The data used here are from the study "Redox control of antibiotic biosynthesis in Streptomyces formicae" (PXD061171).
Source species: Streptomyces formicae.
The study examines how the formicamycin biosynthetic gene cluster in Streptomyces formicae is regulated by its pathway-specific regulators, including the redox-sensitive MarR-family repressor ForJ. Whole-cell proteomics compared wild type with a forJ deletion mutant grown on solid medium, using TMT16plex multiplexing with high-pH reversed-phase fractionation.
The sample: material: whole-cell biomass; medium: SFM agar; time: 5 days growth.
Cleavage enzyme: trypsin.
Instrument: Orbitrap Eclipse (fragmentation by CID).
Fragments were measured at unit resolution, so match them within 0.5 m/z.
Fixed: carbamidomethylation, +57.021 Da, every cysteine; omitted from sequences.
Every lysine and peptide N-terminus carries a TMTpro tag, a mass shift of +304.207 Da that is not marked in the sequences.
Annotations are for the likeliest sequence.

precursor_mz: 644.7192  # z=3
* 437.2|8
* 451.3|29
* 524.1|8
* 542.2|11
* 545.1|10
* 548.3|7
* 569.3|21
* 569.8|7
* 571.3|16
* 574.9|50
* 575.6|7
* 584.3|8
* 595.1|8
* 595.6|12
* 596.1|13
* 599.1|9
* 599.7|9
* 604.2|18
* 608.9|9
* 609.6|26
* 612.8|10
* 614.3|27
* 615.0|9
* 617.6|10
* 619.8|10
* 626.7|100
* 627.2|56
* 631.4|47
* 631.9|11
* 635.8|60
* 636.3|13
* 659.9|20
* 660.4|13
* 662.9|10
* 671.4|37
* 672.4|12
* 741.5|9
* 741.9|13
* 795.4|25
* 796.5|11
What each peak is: y1 at 451.3; y2 at 614.3; y3 at 671.4; y8^2 at 569.3; b4 at 795.4; b8^2 at 574.9; b9^2 at 631.4; b10^2 at 659.9; b11^2 at 741.5; y3+i at 672.4; b4+i at 796.5
Leading candidate: YLTIPGQAIGYK
Assignment confidence: 90%
Chemical formula: C79[13C]14H148N16[15N]4O23
Explained intensity: 37%
Bond coverage: 5 of 11
From protein: Uncharacterized protein (KY5_0425, A0A291Q1P0)
Residues: 511-522
Species: Streptomyces formicae